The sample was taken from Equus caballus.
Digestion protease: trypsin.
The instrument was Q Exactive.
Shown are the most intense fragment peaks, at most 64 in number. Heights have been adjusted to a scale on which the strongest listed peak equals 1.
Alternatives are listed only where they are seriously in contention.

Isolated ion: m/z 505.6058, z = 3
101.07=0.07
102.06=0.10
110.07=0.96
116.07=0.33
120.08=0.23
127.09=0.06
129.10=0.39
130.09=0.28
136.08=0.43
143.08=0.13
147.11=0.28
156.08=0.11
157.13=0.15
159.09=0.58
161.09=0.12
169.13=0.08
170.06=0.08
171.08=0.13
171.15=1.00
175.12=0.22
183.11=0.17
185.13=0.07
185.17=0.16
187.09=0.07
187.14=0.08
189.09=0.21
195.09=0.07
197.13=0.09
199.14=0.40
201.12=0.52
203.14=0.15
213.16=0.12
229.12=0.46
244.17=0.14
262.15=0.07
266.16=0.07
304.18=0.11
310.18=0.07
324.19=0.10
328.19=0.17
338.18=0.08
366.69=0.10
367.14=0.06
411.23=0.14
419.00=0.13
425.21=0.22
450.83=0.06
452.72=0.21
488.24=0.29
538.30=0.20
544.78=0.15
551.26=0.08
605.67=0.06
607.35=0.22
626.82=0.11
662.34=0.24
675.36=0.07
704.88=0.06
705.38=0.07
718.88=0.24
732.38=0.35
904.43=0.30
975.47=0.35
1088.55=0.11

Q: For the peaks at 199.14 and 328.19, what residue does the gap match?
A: A gap of 129.05 fits glutamate (E), residue mass 129.04.

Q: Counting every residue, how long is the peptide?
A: Number of residues: 14.

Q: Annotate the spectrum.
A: 175.12 = y1; 262.15 = y2; 425.21 = y3; 538.30 = y4; 675.36 = y5; 338.18 = y5 2+; 732.38 = y6; 366.69 = y6 2+; 904.43 = y8; 452.72 = y8 2+; 975.47 = y9; 488.24 = y9 2+; 1088.55 = y10; 544.78 = y10 2+; 199.14 = b2; 328.19 = b3; 310.18 = b3-H2O; 171.15 = a2; 157.13 = int(LA-CO); 185.13 = int(LA); 185.17 = int(VL-CO); 195.09 = int(GH); 201.12 = int(VE-CO); 213.16 = int(VL); 229.12 = int(VE); 367.14 = int(GDGH); 102.06 = immonium E; 110.07 = immonium H; 136.08 = immonium Y

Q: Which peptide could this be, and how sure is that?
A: VVEVLAGDGHLYSR
Posterior probability: 99%

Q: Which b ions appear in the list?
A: b2 and b3.